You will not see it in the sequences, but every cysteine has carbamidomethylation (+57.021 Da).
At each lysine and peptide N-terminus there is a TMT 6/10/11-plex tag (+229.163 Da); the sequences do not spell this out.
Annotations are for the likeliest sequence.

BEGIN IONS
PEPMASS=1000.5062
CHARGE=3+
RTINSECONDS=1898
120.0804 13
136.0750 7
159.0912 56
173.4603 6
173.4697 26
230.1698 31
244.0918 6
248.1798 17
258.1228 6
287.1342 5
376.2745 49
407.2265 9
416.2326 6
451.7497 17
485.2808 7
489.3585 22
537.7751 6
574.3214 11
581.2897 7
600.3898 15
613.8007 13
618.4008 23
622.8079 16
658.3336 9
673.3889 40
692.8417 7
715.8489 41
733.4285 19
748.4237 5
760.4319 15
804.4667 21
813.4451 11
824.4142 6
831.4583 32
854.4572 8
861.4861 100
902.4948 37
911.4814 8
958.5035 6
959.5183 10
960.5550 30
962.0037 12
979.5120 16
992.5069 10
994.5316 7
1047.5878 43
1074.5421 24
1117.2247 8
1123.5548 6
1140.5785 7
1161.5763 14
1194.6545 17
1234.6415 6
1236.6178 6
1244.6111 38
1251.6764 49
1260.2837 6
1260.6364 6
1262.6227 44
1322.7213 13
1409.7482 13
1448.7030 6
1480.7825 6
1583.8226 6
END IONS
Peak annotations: y1 (376.27), y2 (489.36), y3 (618.40), y4 (733.43), y5 (804.47), y6 (861.49), y7 (960.56), y8 (1047.59), y9 (1194.65), y10 (1251.68), y11 (1322.72), y12 (1409.75), y13 (1480.78), b3 (574.32), b4 (673.39), b6 (831.46), b7 (902.49), b8 (959.52), b9 (1074.54), b10 (1161.58), b11 (1262.62), b12 (1448.70), y3-H2O (600.39), y10-NH3 (1234.64), b6-H2O (813.45), b11-H2O (1244.61), internal AGD (244.09), internal WA (258.12), internal SAAG (287.13), imm(F) (120.08), imm(W) (159.09), tag ion (230.17)
Likeliest peptide: ACIVSAAGDSTWAASAGFSVGADELK [99%]
PTMs: only the fixed ones; Formula: C125[13C]8H209N31[15N]2O43S; Precursor mass error: -4.8 ppm; Bonds covered: 22 of 25; Source protein: Profilin (CTHT_0032700, G0S593); Taxon: Chaetomium thermophilum; Order not shown by the fragments: A1-I3, S5-A6

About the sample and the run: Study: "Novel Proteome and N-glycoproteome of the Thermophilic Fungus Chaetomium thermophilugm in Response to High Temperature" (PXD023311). Organism(s): Thermochaetoides thermophila. Recorded for this sample: strain: CGMCC 3.17990; material: mycelium; medium: CCM medium; time: 3 days growth; temperature: 30, 50 and 55 °C mixed in one TMT set; fraction: 4. The digesting enzyme was trypsin. Recorded with HCD fragmentation (instrument: Q Exactive Plus).